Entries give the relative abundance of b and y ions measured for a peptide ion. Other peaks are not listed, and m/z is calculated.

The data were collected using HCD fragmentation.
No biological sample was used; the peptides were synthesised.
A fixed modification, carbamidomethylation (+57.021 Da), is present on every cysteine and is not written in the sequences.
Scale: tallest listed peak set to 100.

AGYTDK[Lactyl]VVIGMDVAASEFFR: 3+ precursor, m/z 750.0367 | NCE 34
```text
• 129.066  1 <b2+>
• 175.119  18 <y1+>
• 292.129  3 <b3+>
• 322.187  9 <y2+>
• 393.177  2 <b4+>
• 453.732  2 <b8++>
• 469.256  17 <y3+>
• 508.204  3 <b5+>
• 538.785  2 <b10++>
• 598.298  11 <y4+>
• 685.330  48 <y5+>
• 708.320  16 <b6+>
• 756.367  69 <y6+>
• 807.388  33 <b7+>
• 827.405  100 <y7+>
• 906.457  29 <b8+>
• 926.473  21 <y8+>
• 928.467  3 <y16++>
• 1019.541  14 <b9+>
• 1041.500  27 <y9+>
• 1076.562  9 <b10+>
• 1172.541  5 <y10+>
• 1207.603  2 <b11+>
• 1229.562  21 <y11+>
• 1322.630  5 <b12+>
• 1342.646  5 <y12+>
```

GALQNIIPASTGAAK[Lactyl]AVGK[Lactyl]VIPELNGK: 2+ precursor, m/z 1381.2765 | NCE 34
```text
• 147.113  4 <y1+>
• 204.134  5 <y2+>
• 242.150  25 <b3+>
• 318.177  14 <y3+>
• 370.208  7 <b4+>
• 431.261  15 <y4+>
• 484.251  13 <b5+>
• 560.304  3 <y5+>
• 597.336  24 <b6+>
• 657.357  100 <y6+>
• 710.420  12 <b7+>
• 770.441  25 <y7+>
• 869.509  9 <y8+>
• 1069.625  4 <y9+>
• 1126.647  19 <y10+>
• 1225.715  8 <y11+>
• 1296.752  13 <y12+>
• 1496.868  4 <y13+>
```

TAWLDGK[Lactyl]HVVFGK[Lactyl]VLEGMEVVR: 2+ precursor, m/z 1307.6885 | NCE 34
```text
• 173.092  5 <b2+>
• 175.119  37 <y1+>
• 274.187  6 <y2+>
• 359.171  28 <b3+>
• 373.256  10 <y3+>
• 472.255  7 <b4+>
• 587.282  5 <b5+>
• 690.360  40 <y6+>
• 692.356  4 <b12++>
• 819.403  19 <y7+>
• 844.420  12 <b7+>
• 885.982  5 <y15++>
• 932.487  21 <y8+>
• 981.479  43 <b8+>
• 1031.555  17 <y9+>
• 1080.547  22 <b9+>
• 1179.616  21 <b10+>
• 1231.672  8 <y10+>
• 1288.693  58 <y11+>
• 1326.684  5 <b11+>
• 1435.761  83 <y12+>
• 1534.830  100 <y13+>
• 1633.898  50 <y14+>
• 1770.957  35 <y15+>
```

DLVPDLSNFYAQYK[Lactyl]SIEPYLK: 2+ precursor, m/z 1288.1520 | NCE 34
```text
• 147.113  7 <y1+>
• 229.118  54 <b2+>
• 260.197  22 <y2+>
• 328.187  8 <b3+>
• 423.260  11 <y3+>
• 520.313  100 <y4+>
• 540.266  4 <b5+>
• 649.356  19 <y5+>
• 653.350  5 <b6+>
• 762.440  7 <y6+>
• 849.472  26 <y7+>
• 1049.588  16 <y8+>
• 1212.651  17 <y9+>
• 1340.710  11 <y10+>
• 1411.747  21 <y11+>
• 1574.810  17 <y12+>
• 1721.879  4 <y13+>
• 1835.921  3 <y14+>
• 1922.953  3 <y15+>
```

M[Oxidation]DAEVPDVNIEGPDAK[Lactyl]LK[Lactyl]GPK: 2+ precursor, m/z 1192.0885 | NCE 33
```text
• 147.113  12 <y1+>
• 263.070  62 <b2+>
• 301.187  23 <y3+>
• 334.107  50 <b3+>
• 463.149  100 <b4+>
• 501.303  19 <y4+>
• 562.218  30 <b5+>
• 885.540  25 <y7+>
• 1154.642  30 <y10+>
• 1283.684  26 <y11+>
• 1821.959  27 <y16+>
```

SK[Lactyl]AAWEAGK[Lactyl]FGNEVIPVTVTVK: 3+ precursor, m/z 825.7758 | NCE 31
```text
• 147.113  5 <y1+>
• 246.181  2 <y2+>
• 288.155  34 <b2+>
• 347.229  15 <y3+>
• 359.193  39 <b3+>
• 372.237  17 <y7++>
• 373.179  1 <b6++>
• 428.779  3 <y8++>
• 430.230  26 <b4+>
• 437.209  1 <b8++>
• 446.297  5 <y4+>
• 478.313  1 <y9++>
• 537.267  4 <b9++>
• 547.345  14 <y5+>
• 610.801  1 <b10++>
• 616.309  12 <b5+>
• 646.413  3 <y6+>
• 696.333  1 <b12++>
• 743.466  100 <y7+>
• 745.352  8 <b6+>
• 760.854  2 <b13++>
• 816.389  9 <b7+>
• 856.550  38 <y8+>
• 873.410  9 <b8+>
• 930.509  1 <y17++>
• 955.619  21 <y9+>
• 1015.515  1 <b18++>
• 1073.526  10 <b9+>
• 1084.661  9 <y10+>
• 1115.573  1 <b20++>
• 1198.704  5 <y11+>
• 1220.595  2 <b10+>
• 1255.726  10 <y12+>
• 1277.616  1 <b11+>
• 1391.659  1 <b12+>
• 1402.794  5 <y13+>
• 1520.702  2 <b13+>
• 1619.770  1 <b14+>
• 1730.969  1 <y16+>
```

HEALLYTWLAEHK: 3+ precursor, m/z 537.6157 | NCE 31
```text
• 147.113  26 <y1+>
• 207.111  6 <y3++>
• 226.119  1 <b4++>
• 242.629  2 <y4++>
• 267.109  37 <b2+>
• 284.172  66 <y2+>
• 338.146  43 <b3+>
• 392.211  21 <y6++>
• 413.214  12 <y3+>
• 442.735  4 <y7++>
• 451.230  71 <b4+>
• 484.251  68 <y4+>
• 507.756  2 <b8++>
• 524.267  5 <y8++>
• 564.314  100 <b5+>
• 580.809  1 <y9++>
• 597.336  78 <y5+>
• 599.816  1 <b10++>
• 672.869  1 <y11++>
• 727.377  42 <b6+>
• 783.415  47 <y6+>
• 828.425  25 <b7+>
• 884.462  34 <y7+>
• 1014.504  4 <b8+>
• 1047.526  9 <y8+>
• 1127.588  1 <b9+>
• 1327.668  2 <b11+>
```